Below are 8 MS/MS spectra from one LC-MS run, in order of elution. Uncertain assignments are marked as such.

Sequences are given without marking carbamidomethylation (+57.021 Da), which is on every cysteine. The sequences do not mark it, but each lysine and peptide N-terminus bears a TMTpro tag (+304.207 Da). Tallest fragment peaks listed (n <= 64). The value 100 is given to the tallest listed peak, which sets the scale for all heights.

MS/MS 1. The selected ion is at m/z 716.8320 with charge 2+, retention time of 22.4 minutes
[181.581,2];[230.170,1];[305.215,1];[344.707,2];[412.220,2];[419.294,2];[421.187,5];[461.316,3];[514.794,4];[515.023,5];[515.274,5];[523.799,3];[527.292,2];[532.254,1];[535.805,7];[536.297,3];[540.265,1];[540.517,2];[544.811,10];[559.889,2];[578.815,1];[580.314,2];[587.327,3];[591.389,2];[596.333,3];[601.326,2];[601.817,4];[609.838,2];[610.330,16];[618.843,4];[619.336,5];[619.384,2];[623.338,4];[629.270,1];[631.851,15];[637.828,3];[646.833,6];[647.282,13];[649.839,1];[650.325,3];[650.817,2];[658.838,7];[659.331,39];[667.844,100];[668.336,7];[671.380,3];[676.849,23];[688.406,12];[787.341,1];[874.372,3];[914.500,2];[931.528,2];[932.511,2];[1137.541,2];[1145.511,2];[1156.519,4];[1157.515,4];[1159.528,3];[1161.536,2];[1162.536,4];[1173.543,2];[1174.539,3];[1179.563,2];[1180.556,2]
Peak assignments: 667.844 = precursor-H3PO4++ | 647.282 = y5 | 688.406 = b4-H3PO4 | 535.805 = b7-H3PO4++ | 421.187 = y3 | 461.316 = b1 | 874.372 = y8-H3PO4 | 601.326 = b8-H3PO4++ | 591.389 = a3 | 914.500 = b6-H3PO4 | 344.707 = b4-H3PO4++ | 619.384 = b3 | 305.215 = whole tag | 787.341 = y7-H3PO4 | 629.270 = y5-H2O
Shortlist:
#1 RSAS(ph)PERMD, 99%
Calculated monoisotopic mass: 1431.6502 Da
Mass error: -0.5 ppm

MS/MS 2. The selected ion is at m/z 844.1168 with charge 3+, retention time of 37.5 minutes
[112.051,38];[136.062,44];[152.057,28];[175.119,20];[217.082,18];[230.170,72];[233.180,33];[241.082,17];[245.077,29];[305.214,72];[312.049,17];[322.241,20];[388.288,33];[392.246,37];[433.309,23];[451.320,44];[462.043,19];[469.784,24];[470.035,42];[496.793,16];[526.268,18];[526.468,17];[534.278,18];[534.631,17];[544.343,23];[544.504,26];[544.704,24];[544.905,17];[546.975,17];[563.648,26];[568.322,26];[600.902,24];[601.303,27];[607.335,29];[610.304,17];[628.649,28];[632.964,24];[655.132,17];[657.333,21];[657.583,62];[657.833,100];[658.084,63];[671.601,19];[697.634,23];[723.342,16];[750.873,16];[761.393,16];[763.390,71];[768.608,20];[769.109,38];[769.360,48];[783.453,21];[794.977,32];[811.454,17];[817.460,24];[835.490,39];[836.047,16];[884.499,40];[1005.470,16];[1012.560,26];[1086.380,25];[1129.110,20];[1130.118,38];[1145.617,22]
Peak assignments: 305.214 = whole tag | 763.390 = b5-H3PO4 | 451.320 = y1 | 884.499 = y6 | 835.490 = y10++ | 392.246 = b1 | 607.335 = b3 | 1012.560 = y7 | 433.309 = y1-H2O | 783.453 = y5 | 811.454 = precursor-H3PO4+++
Shortlist:
#1 SQSSS(ph)PQKQTSSGTK, 80%
#2 SQSS(ph)SPQKQTSSGTK, 15%
The fragments leave the site open.

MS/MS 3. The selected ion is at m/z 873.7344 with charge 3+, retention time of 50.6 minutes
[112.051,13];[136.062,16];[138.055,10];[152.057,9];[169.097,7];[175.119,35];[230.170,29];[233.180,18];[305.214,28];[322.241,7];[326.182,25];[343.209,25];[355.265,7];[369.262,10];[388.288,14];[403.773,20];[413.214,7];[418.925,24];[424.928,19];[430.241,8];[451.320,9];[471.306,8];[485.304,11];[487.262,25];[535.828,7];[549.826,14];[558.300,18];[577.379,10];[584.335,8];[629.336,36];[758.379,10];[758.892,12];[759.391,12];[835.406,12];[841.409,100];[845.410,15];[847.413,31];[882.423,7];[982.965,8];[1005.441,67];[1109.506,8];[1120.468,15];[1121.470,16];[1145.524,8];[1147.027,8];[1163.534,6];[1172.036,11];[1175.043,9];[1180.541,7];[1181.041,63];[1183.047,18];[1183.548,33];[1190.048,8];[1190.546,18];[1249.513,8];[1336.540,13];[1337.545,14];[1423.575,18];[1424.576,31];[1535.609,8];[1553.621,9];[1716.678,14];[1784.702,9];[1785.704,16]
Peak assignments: 1005.441 = y10 | 629.336 = y7 | 175.119 = y1 | 305.214 = whole tag | 343.209 = y3 | 487.262 = y5 | 326.182 = y3-NH3 | 403.773 = b2-H3PO4++ | 558.300 = y6 | 1423.575 = y14 | 1785.704 = y17-H3PO4 iso1 | 1121.470 = y11 iso1 | 1120.468 = y11 | 845.410 = y9 | 549.826 = b4-H3PO4++ | 1337.545 = y13 iso1 | 1336.540 = y13 | 759.391 = b8-H3PO4++ iso1 | 758.892 = b8-H3PO4++ | 485.304 = b3-H3PO4++ | 758.379 = y8 | 369.262 = b1++ | 1784.702 = y17-H3PO4 | 1249.513 = y12 | 430.241 = y4 | 882.423 = b10-H3PO4++ | 413.214 = y4-NH3
Shortlist:
#1 KS(ph)YESSEDCSEAAGSPAR, 99%
Calculated monoisotopic mass: 2618.1817 Da
Mass error: -0.1 ppm

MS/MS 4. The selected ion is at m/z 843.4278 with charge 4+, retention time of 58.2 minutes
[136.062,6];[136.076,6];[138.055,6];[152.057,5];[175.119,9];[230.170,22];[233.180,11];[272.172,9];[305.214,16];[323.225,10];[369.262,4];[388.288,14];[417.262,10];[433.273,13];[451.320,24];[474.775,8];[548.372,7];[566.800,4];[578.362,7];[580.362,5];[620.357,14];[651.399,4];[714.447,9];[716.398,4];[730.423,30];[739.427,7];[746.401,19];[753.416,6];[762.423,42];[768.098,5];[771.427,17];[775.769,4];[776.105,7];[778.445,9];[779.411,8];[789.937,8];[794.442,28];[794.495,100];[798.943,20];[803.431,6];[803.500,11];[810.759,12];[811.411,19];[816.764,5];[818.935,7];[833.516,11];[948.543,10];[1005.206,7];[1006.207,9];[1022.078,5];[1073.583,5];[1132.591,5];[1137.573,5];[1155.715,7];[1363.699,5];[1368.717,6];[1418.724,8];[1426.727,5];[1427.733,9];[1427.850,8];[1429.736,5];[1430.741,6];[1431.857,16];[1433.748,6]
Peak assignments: 305.214 = whole tag | 833.516 = y4 | 417.262 = y4++ | 948.543 = y5 | 272.172 = y2 | 175.119 = y1 | 474.775 = y5++ | 818.935 = precursor-H3PO4++++ | 1022.078 = b11-H3PO4++ | 1132.591 = y7-H3PO4 | 369.262 = b1++ | 566.800 = y7-H3PO4++
Shortlist:
#1 KSS(ph)SISEEKGDS(ph)DDEKPR, 25%
#2 KSSS(ph)ISEEKGDS(ph)DDEKPR, 20%
#3 KSSSIS(ph)EEKGDS(ph)DDEKPR, 20%
#4 KS(ph)SSISEEKGDS(ph)DDEKPR, 20%
The fragments leave the site open.

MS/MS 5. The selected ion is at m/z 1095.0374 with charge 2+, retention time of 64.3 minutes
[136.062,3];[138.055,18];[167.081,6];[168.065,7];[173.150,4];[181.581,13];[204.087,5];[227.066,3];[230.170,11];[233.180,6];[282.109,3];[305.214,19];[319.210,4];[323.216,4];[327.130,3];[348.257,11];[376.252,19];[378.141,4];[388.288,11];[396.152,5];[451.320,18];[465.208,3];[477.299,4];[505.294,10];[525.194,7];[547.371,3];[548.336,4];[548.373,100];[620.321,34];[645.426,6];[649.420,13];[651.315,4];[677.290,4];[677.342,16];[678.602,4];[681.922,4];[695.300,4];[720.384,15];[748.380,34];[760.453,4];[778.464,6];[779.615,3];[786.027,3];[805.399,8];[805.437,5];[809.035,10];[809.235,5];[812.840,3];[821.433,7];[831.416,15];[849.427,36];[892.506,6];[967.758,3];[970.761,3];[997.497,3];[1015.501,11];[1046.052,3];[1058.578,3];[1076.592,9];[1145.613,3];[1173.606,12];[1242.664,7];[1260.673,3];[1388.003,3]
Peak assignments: 548.373 = y2 | 849.427 = b6 | 748.380 = b5 | 620.321 = b3 | 305.214 = whole tag | 376.252 = b1 | 451.320 = y1 | 677.342 = b4 | 831.416 = b6-H2O | 720.384 = a5 | 649.420 = y3 | 1015.501 = b8-H3PO4 | 348.257 = a1 | 505.294 = b2 | 1076.592 = y7 | 821.433 = a6 | 1242.664 = y9-H3PO4 | 778.464 = y4 | 892.506 = y5 | 477.299 = a2 | 760.453 = y4-H2O | 1058.578 = y7-H2O | 1046.052 = precursor-H3PO4++ | 1145.613 = y8-H3PO4
Shortlist:
#1 AEDGATPS(ph)PSNETPK, 98%
Calculated monoisotopic mass: 2188.0546 Da
Mass error: +2.6 ppm

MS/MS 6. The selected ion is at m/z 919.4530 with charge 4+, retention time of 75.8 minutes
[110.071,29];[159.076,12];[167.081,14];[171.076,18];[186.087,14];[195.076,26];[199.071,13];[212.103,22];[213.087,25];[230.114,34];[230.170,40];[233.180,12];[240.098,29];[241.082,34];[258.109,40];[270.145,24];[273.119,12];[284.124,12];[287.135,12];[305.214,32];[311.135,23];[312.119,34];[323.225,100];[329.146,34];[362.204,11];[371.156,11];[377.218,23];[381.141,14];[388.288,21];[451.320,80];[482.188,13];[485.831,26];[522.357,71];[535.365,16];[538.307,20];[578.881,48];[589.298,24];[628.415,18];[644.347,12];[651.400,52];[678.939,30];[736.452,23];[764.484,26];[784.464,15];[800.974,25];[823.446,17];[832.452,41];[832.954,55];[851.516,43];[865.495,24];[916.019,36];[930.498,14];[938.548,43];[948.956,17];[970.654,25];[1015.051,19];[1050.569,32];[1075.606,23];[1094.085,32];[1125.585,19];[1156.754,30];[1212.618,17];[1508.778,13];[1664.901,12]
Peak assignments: 451.320 = y1 | 522.357 = y2 | 832.954 = y13-H2O++ iso1 | 651.400 = y3 | 851.516 = y5 | 938.548 = y6 | 832.452 = y13-H2O++ | 305.214 = whole tag | 110.071 = imm H | 764.484 = y4 | 1075.606 = y7 | 538.307 = y7++ | 273.119 = internal GQS | 287.135 = internal TGQ | 644.347 = y9++
Shortlist:
#1 QEAS(ph)TGQSPEDHASLAPPLSPDHSSLEAK, 35%
#2 QEASTGQSPEDHASLAPPLS(ph)PDHSSLEAK, 25%
#3 QEASTGQS(ph)PEDHASLAPPLSPDHSSLEAK, 15%
#4 QEAST(ph)GQSPEDHASLAPPLSPDHSSLEAK, 15%
The fragments leave the site open.

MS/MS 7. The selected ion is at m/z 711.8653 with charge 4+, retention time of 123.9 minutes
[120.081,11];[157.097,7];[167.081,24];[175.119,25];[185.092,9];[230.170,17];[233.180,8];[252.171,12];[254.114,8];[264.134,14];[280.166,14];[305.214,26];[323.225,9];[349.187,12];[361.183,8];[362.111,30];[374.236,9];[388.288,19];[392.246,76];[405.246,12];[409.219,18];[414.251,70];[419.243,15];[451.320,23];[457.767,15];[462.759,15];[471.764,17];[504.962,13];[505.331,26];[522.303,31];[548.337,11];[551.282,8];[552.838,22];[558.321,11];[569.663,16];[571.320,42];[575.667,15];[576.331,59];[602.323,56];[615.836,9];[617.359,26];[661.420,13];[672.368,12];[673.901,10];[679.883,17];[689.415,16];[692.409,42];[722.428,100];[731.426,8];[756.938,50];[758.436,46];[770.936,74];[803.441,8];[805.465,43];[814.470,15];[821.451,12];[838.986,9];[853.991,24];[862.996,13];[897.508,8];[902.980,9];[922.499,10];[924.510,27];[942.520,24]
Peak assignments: 722.428 = y10++ | 392.246 = b1 | 576.331 = b3 | 602.323 = y13+++ | 756.938 = y11-H3PO4++ | 758.436 = b5-H3PO4 | 805.465 = y12-H3PO4++ | 571.320 = y5 | 362.111 = internal PPS(ph) | 305.214 = whole tag | 617.359 = y8++ | 175.119 = y1 | 853.991 = y13-H3PO4++ | 942.520 = b7-H3PO4 | 167.081 = internal PS-H2O | 552.838 = y7++ | 689.415 = b4 | 661.420 = a4 | 672.368 = y6 | 558.321 = b3-H2O | 548.337 = a3 | 673.901 = y9++ | 185.092 = internal PS | 902.980 = y13++ | 361.183 = y3 | 897.508 = y14-H3PO4++ | 157.097 = internal PS-CO
Shortlist:
#1 SPSLS(ph)PSPPS(ph)PLEKTPLGER, 95%
Calculated monoisotopic mass: 2843.4368 Da
Mass error: -1.7 ppm

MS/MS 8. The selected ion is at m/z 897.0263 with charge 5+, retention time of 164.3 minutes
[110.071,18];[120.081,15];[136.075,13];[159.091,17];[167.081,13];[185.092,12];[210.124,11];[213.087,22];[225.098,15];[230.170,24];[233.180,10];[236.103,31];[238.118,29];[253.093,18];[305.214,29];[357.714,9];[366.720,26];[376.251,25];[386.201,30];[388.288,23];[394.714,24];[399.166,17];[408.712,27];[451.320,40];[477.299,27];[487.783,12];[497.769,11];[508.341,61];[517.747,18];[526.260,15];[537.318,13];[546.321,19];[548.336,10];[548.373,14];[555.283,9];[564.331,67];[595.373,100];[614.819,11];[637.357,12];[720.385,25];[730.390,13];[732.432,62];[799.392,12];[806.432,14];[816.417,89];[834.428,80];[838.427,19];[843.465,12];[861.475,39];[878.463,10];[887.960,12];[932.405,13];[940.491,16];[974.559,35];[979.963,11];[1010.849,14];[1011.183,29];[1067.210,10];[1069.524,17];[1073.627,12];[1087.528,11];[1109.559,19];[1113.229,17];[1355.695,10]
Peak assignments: 595.373 = y3 | 834.428 = b6-H3PO4 | 564.331 = b3 | 732.432 = y4 | 508.341 = y2 | 451.320 = y1 | 861.475 = y5 | 974.559 = y6 | 1011.183 = y21+++ iso1 | 305.214 = whole tag | 477.299 = b2 | 366.720 = y4++ | 376.251 = b1 | 720.385 = b5-H3PO4 | 213.087 = internal PD | 838.427 = y13++ | 546.321 = b3-H2O | 1109.559 = internal PDWYKD | 110.071 = imm H | 399.166 = internal PDW | 159.091 = imm W | 225.098 = internal HS | 120.081 = imm F | 1010.849 = y21+++ | 730.390 = y11++ | 136.075 = imm Y | 167.081 = internal PS-H2O | 537.318 = y7++ | 932.405 = b6 | 637.357 = y9++ | 1073.627 = y7 | 185.092 = internal PS | 487.783 = y6++ | 843.465 = y5-H2O | 887.960 = y14++ | 548.336 = internal KD | 357.714 = y4-H2O++
Shortlist:
#1 ATSSS(ph)NPSS(ph)PAPDWYKDFVTDADAEVLEHSGK, 45%
#2 ATSS(ph)SNPSS(ph)PAPDWYKDFVTDADAEVLEHSGK, 30%
#3 ATSSS(ph)NPS(ph)SPAPDWYKDFVTDADAEVLEHSGK, 5%
#4 ATSS(ph)SNPS(ph)SPAPDWYKDFVTDADAEVLEHSGK, 5%
The fragments leave the site open.

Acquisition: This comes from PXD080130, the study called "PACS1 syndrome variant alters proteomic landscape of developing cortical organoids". The sample material stems from Homo sapiens. Proteins were subjected to digestion with trypsin. The spectra come from Orbitrap Fusion Lumos, and fragmentation was by HCD.